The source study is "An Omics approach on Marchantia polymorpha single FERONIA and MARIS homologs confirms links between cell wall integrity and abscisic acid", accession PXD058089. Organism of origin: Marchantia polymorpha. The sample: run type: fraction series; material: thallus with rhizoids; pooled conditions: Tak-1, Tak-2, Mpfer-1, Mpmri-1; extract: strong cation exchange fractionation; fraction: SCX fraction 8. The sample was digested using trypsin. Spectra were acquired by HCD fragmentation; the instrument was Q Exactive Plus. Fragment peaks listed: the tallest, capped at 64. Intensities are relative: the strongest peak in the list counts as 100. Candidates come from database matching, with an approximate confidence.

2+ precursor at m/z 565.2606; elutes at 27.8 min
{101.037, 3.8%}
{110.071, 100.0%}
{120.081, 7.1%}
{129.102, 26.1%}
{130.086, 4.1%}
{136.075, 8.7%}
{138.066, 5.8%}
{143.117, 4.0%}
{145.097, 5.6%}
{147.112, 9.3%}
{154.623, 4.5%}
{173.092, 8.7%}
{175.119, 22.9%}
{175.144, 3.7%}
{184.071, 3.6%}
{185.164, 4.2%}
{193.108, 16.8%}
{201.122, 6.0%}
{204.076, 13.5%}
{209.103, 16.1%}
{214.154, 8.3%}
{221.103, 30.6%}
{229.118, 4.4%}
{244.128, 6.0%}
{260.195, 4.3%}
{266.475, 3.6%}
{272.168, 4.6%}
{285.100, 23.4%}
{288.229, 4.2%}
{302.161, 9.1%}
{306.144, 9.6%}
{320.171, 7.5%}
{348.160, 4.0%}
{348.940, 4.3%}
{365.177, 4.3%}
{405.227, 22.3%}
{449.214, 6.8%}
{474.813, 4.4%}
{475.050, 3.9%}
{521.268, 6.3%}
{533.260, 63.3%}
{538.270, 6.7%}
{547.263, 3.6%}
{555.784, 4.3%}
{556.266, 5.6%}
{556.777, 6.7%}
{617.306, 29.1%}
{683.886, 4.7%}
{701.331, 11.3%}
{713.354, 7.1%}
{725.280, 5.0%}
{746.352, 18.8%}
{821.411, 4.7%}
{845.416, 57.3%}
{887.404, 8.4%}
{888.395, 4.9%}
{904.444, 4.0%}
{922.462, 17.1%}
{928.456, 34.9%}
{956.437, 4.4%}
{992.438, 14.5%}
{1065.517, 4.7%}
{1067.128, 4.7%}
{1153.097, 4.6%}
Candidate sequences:
* HM(ox)VEPDMVR (0.99)
Formula: C46H76N14O15S2
Calculated monoisotopic mass: 1128.5056 Da
Intensity explained: 54%
Protein: ABC transporter domain-containing protein (AXG93_763s1240, A0A176WPQ0)
Residues: 70-78
Observed mass: 1128.507 Da
Order not fixed by the main ion series: H1-M2, P5-D6, M7-V8
Fragment assignments: 110.07 -> Imm-H; 175.12 -> y1; 221.10 -> b2-CH4SO; 285.10 -> b2; 320.17 -> b3-CH4SO; 405.23 -> y3; 449.21 -> b4-CH4SO; 533.26 -> precursor-CH4SO++; 617.31 -> y5; 746.35 -> y6; 845.42 -> y7; 928.46 -> y8-CH4SO